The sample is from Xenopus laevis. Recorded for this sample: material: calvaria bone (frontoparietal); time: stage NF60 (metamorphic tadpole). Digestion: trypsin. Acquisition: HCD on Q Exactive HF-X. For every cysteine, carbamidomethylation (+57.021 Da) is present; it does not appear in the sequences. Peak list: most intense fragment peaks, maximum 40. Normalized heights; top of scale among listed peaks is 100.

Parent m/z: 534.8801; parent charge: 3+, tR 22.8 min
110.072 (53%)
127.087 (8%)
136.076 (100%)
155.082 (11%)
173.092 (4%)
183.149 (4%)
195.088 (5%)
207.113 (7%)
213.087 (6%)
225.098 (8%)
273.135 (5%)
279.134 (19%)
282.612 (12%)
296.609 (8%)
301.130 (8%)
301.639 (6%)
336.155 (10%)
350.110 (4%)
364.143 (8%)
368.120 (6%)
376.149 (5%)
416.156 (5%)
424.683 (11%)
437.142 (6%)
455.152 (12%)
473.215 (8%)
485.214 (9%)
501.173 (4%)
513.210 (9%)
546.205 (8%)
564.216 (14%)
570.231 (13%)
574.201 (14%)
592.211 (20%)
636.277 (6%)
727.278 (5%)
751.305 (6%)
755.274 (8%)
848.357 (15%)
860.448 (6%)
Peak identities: 110.07 immonium H, 127.09 int(GP-CO), 136.08 immonium Y, 155.08 int(GP), 195.09 int(HG), 213.09 int(PD), 225.10 int(HS), 273.14 int(HY-CO), 279.13 y2, 296.61 b5²⁺, 301.13 int(HY), 336.16 y3, 350.11 b3-H2O, 368.12 b3, 376.15 int(YPD), 416.16 int(DYH), 424.68 y7²⁺, 437.14 b4-H2O, 455.15 b4, 473.22 y4, 485.21 int(SHYP), 513.21 int(HYPD), 564.22 a5, 570.23 int(PDYHG), 574.20 b5-H2O, 592.21 b5, 636.28 y5, 727.28 a6, 751.31 y6, 755.27 b6, 848.36 y7
Hits:
#1 DDHSHYPDYHGPY	very strong, 99%
Modifications: none
Molecular formula: C72H87N19O24
Calculated mass: 1601.6171 Da
Mass error: +0.8 ppm
Explained intensity: 87%
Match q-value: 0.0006
Order not shown by the fragments: D1-H3, P12-Y13